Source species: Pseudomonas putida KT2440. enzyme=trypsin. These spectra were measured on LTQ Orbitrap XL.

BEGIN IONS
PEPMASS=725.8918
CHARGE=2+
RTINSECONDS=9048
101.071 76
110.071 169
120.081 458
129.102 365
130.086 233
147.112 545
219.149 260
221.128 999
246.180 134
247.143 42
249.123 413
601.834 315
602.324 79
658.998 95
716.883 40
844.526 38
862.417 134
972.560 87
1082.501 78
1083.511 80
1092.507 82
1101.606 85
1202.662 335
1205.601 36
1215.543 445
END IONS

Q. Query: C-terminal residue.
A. Lysine, written K.

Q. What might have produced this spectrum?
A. TFTEQELKDLVK
Posterior probability: 99%

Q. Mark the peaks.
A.
147.112 y_1
246.180 y_2
972.560 y_8
1101.606 y_9
1202.662 y_10
601.834 y_10(2+)
249.123 b_2
1092.507 b_9
1205.601 b_10
129.102 y_1-H2O
130.086 y_1-NH3
221.128 a_2
716.883 parent-H2O(2+)
101.071 Imm-Q
120.081 Imm-F